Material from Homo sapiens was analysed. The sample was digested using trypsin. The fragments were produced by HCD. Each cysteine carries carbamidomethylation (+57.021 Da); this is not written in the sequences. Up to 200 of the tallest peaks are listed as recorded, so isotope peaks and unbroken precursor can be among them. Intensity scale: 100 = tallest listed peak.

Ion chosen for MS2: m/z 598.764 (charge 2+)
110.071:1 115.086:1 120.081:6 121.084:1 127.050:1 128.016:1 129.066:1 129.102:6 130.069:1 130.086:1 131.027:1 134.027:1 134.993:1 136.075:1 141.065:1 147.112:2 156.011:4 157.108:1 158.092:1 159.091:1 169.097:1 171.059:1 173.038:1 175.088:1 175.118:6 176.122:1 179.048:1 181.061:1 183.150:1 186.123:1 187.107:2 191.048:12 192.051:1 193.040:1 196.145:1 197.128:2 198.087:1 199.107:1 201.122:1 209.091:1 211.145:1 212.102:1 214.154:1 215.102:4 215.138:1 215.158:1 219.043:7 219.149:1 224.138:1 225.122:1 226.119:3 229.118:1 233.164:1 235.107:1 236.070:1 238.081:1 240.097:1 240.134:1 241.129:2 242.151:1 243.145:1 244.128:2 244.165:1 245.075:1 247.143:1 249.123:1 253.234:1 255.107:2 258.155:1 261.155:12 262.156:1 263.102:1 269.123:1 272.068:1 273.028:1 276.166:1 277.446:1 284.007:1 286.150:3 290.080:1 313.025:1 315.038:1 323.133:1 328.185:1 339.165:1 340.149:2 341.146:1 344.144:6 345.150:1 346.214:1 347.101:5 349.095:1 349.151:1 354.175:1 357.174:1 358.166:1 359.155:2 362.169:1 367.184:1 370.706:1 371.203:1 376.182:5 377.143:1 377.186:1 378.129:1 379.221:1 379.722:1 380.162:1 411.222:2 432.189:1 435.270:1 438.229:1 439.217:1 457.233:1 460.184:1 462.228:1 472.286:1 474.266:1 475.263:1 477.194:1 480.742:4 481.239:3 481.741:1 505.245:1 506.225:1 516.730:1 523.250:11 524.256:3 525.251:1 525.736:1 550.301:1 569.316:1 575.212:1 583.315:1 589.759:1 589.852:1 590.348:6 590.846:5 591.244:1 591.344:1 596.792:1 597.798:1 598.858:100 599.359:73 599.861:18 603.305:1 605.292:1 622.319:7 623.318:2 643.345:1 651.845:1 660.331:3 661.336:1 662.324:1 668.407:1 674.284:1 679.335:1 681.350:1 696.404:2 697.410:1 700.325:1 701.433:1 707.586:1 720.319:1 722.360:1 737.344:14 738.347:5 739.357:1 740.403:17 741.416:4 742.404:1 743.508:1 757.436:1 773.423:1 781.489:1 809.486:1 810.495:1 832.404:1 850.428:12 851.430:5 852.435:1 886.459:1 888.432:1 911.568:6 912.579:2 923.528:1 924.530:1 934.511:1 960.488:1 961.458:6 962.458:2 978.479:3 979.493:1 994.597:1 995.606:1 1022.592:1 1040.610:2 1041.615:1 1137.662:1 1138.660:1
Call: GCQ(+0.98)LDVFDNK
Certainty: secure, 99%
Bonds covered: 7 of 9
From protein: Putative ankyrin repeat domain-containing protein 26-like protein (ANKRD26P1, Q6NSI1)
Position in protein: 106-115
Species: Homo sapiens
Precursor neutral mass: 1195.513 Da
Order taken from the database: G1-Q3
Assignments:
147.112 → y1
261.155 → y2
376.182 → y3
523.250 → y4
622.319 → y5
737.344 → y6
850.428 → y7
347.101 → b3
460.184 → b4
575.212 → b5
674.284 → b6
129.102 → y1-H2O
130.086 → y1-NH3
243.145 → y2-H2O
244.128 → y2-NH3
359.155 → y3-NH3
506.225 → y4-NH3
605.292 → y5-NH3
720.319 → y6-NH3
961.458 → y8-H2O
432.189 → a4
589.759 → p-H2O++
328.185 → int LDV
362.169 → int DVF
377.143 → int FDN
477.194 → int DVFD
120.081 → immonium F
121.084 → immonium F 13C
262.156 → y2 13C
377.186 → y3 13C
524.256 → y4 13C
623.318 → y5 13C
738.347 → y6 13C
851.430 → y7 13C
852.435 → y7 13C2
962.458 → y8-H2O 13C